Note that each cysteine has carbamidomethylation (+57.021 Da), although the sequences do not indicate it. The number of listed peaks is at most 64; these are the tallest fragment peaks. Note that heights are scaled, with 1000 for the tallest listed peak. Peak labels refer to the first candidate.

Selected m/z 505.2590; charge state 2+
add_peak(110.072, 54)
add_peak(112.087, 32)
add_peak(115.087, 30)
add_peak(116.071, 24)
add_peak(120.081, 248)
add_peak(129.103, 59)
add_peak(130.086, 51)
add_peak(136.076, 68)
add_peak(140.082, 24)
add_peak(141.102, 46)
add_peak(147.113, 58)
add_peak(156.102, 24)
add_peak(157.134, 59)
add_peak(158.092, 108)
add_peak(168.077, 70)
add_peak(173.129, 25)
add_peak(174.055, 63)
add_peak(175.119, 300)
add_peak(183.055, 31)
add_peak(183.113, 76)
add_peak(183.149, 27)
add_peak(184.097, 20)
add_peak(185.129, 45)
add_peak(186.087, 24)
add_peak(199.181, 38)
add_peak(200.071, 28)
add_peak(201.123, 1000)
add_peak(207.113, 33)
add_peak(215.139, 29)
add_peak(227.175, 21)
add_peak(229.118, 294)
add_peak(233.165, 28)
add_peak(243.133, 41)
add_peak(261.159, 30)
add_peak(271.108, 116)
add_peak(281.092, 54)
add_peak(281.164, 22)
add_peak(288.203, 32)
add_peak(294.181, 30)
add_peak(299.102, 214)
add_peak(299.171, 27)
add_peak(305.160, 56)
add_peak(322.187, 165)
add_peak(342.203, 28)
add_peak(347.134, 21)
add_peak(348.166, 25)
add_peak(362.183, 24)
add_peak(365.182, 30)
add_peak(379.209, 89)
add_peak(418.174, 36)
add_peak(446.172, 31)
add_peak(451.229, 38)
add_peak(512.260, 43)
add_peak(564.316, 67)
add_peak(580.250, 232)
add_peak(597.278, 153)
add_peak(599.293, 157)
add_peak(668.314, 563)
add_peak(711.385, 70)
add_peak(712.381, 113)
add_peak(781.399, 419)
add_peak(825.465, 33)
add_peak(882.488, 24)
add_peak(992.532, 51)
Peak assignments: 112.087 = imm. R-NH3; 120.081 = imm. F; 157.134 = int. LA-CO; 158.092 = y1-NH3; 175.119 = y1; 185.129 = int. LA; 199.181 = int. LL-CO; 201.123 = a2; 227.175 = int. LL; 229.118 = b2; 305.160 = y2-NH3; 322.187 = y2; 342.203 = b3; 347.134 = int. AW(+31.99)G; 362.183 = y3-NH3; 379.209 = y3; 580.250 = y4-NH3; 597.278 = y4; 668.314 = y5; 781.399 = y6
Top hit: DLLAW(+31.99)GFR, 90%
Mods: dioxidation on W5; Molecular formula: C47H68N12O13; Monoisotopic mass: 1008.5029 Da; Intensity explained: 64%; Bond coverage: 6 of 7; Measured neutral mass: 1008.503 Da

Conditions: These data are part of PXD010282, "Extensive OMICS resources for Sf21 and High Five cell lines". Organisms in this study: Spodoptera frugiperda and Trichoplusia ni. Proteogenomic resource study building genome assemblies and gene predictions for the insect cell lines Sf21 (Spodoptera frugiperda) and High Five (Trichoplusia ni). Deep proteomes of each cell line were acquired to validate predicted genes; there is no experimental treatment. Enzyme used for proteolysis: trypsin. Where isotope peaks gave a fragment's charge, it was converted to its singly charged m/z.